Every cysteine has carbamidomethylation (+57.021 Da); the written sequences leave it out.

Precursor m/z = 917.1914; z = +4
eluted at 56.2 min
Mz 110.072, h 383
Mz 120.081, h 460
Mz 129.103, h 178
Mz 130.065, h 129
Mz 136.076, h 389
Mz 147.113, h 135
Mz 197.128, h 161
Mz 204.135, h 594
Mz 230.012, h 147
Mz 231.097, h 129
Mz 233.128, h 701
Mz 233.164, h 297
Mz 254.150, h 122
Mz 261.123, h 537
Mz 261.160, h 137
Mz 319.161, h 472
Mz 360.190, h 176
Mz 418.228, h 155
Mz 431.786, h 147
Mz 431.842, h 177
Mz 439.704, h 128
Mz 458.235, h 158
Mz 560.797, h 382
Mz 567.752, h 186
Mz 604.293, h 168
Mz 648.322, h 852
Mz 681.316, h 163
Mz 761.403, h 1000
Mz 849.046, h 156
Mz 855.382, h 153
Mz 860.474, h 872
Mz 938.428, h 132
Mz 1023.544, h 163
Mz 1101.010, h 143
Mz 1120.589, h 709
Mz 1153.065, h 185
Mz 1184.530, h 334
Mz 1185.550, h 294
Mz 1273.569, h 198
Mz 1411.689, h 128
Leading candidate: (ac)-TVCFYGHLDVQPADRGDGWLTDPYVLTEVDGK (90%)
PTMs: acetylation on the N-terminus; Chemical formula: C164H241N41O53S; Theoretical neutral mass: 3664.7144 Da; Matched intensity: 70%; Bonds covered: 9 of 31; Source protein: Beta-Ala-His dipeptidase (CNDP1, Q96KN2); Protein's organism: Homo sapiens; Neutral mass: 3664.736 Da; Order not fixed by the main ion series: T1-D22, T27-E28
Labelled peaks:
110.072,imm. H
120.081,imm. F
129.103,y1-H2O
136.076,imm. Y
147.113,y1
204.135,y2
231.097,int. TE
233.128,int. PY-CO
261.123,int. PY
319.161,y3
360.190,int. PYV
418.228,y4
560.797,y10++
648.322,y6
761.403,y7
860.474,y8
1023.544,y9
1120.589,y10
1273.569,b22++

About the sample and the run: Derived from Homo sapiens. Note that fragmentation was by HCD.